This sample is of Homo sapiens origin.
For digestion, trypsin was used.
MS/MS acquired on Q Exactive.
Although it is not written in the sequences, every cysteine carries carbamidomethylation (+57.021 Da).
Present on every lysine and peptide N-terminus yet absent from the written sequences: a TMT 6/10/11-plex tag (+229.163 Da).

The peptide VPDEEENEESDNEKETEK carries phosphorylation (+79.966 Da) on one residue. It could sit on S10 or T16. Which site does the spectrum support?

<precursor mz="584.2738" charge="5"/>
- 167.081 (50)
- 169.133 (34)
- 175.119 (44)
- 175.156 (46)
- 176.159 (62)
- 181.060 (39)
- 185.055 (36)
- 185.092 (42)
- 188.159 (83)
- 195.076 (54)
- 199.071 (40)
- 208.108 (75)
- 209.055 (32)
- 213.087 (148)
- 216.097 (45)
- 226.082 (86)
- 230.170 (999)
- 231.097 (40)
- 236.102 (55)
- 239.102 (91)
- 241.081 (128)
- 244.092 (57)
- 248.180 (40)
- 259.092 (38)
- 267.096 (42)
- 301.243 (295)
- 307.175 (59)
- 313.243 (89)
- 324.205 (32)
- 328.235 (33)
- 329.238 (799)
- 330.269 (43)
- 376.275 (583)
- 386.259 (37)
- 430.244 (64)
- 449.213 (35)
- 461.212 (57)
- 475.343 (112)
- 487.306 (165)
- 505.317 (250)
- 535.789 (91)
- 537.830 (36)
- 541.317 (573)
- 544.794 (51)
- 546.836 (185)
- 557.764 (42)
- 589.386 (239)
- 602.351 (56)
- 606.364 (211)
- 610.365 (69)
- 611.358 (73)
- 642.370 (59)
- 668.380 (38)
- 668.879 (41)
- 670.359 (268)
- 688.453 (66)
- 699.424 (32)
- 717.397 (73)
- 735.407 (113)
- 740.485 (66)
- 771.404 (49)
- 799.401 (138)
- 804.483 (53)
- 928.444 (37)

When tested against y5^2 at 546.836, y3 at 606.364 and y4 at 735.407, the placement at S10 holds and the placement at T16 does not. Position of the modification: S10. Written out: VPDEEENEES(ph)DNEKETEK.

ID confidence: confident, 99%
Fragment assignments:
ion	m/z
y1 +K	376.275
y2 +E	505.317
y3 +T	606.364
y4 +E	735.407
y5^2 +K	546.836
y6^2 +E	611.358
y7^2 +N	668.380
b1 +V	329.238
b3 +PD	541.317
b4 +E	670.359
b5 +E	799.401
b6 +E	928.444
y2-18	487.306
y4-18	717.397
y5-18^2	537.830
y6-18^2	602.351
a1	301.243
a5	771.404
int PD-28	185.092
int PD	213.087
int EN-28	216.097
int EN-18	226.082
int ET	231.097
int EE-18	241.081
int EN	244.092
int EE	259.092
tag ion	230.170
y7^2+i	668.879